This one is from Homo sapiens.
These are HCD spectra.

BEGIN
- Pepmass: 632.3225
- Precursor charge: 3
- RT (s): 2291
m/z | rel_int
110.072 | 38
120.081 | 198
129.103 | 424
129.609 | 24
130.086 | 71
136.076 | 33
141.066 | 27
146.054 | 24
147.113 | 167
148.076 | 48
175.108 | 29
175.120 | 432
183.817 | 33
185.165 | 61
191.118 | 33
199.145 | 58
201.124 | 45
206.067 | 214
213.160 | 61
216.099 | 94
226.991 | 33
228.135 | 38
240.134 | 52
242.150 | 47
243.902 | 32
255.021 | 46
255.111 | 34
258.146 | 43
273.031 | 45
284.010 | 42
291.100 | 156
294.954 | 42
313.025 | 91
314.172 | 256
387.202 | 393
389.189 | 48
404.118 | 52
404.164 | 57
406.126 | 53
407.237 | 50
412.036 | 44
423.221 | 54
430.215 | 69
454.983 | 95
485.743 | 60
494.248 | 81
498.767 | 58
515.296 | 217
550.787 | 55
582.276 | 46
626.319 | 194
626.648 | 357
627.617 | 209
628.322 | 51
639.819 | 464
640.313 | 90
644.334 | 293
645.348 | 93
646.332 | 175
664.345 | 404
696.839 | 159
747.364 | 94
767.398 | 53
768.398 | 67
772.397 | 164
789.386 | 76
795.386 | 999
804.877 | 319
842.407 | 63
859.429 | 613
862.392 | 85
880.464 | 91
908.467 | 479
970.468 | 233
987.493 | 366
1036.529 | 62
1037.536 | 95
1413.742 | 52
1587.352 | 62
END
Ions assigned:
795.386 b7+
859.429 y7+
908.467 b8+
175.120 y1+
664.345 b6+
387.202 y3+
987.493 y8+
626.648 precursor-NH3+++
644.334 y5+
970.468 y8-NH3+
515.296 y4+
626.319 b11++
646.332 b6-H2O+
772.397 y6+
216.099 internal-QS
494.248 y8++
430.215 y7++
842.407 y7-NH3+
1036.529 b9+
485.743 y8-NH3++
550.787 y9++
240.134 internal-EK-H2O
389.189 b7-H2O++
242.150 internal-IQ
201.124 internal-IS
258.146 internal-EK
136.076 Y immonium
Call: RYGISSMIQSQEKPDR (high, 99%)
Chemical formula: C79H131N25O27S | Mass error: +4.7 ppm | Intensity explained: 55% | Source protein: Aspartate--tRNA ligase, cytoplasmic (DARS1, P14868) | Protein positions: 28-43 | Order not fixed by the main ion series: R1-S6, P14-D15